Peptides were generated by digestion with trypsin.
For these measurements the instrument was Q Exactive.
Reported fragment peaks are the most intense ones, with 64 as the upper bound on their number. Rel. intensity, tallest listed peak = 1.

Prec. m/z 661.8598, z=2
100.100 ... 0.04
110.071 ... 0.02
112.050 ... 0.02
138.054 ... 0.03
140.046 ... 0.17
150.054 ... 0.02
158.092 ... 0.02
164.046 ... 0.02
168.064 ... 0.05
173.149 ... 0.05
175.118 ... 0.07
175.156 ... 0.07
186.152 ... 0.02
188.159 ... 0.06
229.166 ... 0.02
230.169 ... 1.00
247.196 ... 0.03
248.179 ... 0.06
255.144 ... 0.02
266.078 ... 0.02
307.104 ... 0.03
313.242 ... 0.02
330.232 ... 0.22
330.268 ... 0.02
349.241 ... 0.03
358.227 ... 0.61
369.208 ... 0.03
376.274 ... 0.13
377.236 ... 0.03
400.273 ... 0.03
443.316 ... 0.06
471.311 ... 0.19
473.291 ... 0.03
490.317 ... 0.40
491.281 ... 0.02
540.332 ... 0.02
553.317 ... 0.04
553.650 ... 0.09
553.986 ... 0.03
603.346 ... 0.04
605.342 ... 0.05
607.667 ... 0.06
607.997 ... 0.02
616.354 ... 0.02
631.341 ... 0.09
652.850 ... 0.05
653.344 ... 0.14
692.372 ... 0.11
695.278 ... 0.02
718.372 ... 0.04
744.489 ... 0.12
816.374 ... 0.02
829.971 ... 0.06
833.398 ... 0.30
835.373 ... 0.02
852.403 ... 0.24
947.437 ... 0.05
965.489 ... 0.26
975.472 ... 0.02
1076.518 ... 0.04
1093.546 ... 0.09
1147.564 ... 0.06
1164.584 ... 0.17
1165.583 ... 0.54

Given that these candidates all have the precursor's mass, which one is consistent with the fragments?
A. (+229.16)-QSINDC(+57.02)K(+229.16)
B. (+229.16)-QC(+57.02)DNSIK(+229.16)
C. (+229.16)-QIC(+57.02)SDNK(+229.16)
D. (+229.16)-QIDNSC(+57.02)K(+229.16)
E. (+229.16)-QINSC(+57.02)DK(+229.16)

Answer: C

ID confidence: 99%
Interpreted peaks:
- whole tag, 230.169
- a(1), 330.232
- b(1), 358.227
- y(1), 376.274
- a(2), 443.316
- b(2), 471.311
- y(2)-NH3, 473.291
- y(2), 490.317
- a(3), 603.346
- y(3), 605.342
- b(3), 631.341
- prec-H2O²⁺, 652.850
- prec-NH3²⁺, 653.344
- y(4), 692.372
- b(4), 718.372
- b(5)-NH3, 816.374
- b(5), 833.398
- y(5)-NH3, 835.373
- y(5), 852.403
- b(6), 947.437
- y(6), 965.489